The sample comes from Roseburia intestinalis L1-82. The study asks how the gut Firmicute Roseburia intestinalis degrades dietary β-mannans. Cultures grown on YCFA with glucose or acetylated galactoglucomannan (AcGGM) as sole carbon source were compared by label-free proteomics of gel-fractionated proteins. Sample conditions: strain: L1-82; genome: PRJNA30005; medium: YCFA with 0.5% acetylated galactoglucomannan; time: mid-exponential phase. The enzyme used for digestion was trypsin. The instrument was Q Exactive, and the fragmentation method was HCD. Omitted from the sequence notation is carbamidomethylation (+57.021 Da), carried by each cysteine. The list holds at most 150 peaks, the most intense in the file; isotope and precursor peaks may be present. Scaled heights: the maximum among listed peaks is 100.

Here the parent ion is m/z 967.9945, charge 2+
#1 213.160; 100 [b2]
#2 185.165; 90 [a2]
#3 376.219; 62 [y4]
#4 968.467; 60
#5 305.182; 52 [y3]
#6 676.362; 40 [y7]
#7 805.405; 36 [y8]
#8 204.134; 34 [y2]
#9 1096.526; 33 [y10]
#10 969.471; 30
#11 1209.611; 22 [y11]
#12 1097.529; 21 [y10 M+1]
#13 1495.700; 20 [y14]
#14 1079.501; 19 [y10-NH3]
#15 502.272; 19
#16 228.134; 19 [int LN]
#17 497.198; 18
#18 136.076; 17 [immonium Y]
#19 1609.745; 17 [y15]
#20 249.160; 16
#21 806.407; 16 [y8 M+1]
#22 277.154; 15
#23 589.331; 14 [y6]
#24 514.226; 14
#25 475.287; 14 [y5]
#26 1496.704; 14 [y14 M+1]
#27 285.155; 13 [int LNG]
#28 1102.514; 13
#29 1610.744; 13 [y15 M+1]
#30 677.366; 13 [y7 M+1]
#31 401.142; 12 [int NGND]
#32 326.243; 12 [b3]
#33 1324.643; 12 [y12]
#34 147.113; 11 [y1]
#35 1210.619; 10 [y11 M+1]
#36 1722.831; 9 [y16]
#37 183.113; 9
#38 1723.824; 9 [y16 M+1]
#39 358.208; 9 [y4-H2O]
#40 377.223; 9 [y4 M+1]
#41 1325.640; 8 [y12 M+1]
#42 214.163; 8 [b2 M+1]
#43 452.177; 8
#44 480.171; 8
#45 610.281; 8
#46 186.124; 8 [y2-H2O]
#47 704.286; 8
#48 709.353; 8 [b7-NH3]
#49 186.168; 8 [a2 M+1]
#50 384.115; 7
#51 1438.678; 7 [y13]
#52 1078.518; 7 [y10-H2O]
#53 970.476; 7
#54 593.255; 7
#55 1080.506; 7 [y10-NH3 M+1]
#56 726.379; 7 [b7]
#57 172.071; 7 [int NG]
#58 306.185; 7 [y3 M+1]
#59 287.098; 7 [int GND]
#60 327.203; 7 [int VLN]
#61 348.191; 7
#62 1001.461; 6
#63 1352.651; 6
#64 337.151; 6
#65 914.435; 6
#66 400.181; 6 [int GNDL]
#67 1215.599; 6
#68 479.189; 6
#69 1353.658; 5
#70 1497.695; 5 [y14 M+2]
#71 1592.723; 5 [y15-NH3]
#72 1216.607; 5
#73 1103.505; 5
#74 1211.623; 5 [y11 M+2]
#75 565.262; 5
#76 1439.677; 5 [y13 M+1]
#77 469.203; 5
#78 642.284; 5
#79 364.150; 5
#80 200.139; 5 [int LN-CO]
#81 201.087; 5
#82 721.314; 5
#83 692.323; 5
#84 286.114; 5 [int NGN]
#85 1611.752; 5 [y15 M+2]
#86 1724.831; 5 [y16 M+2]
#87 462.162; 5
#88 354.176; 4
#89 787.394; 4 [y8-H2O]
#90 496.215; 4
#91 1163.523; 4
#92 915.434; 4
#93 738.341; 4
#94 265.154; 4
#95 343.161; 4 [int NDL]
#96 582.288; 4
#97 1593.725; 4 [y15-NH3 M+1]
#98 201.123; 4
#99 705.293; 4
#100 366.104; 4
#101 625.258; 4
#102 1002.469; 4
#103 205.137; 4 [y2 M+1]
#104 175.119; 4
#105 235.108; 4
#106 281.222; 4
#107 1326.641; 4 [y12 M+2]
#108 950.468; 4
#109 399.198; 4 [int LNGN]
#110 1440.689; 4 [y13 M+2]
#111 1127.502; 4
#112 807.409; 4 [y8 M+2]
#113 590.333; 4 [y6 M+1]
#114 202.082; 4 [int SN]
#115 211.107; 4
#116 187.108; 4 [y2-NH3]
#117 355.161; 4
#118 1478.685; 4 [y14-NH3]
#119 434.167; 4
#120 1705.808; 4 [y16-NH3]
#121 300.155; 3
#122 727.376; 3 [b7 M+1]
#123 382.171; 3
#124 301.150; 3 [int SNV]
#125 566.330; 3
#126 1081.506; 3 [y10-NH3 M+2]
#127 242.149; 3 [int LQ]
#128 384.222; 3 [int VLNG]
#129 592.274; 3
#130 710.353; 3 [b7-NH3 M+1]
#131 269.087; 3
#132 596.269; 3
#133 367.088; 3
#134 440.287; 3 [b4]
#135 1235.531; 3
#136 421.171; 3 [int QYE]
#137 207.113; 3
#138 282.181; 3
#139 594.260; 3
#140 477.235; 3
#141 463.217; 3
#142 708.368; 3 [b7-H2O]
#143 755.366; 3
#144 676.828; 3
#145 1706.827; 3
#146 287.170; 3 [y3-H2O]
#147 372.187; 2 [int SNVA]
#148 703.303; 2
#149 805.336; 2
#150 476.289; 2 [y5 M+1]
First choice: IVLNGNDLQYESNVATGK (prob. 99%)
PTMs: none
Molecular formula: C83H135N23O30
Explained intensity: 68%
Bond coverage: 15 of 17
Protein match: Fibronectin type III domain protein (RIL182_00201, C7GCR3)
Location: 94-111
Protein's organism: Roseburia intestinalis
Order not shown by the fragments: I1-V2, Q9-Y10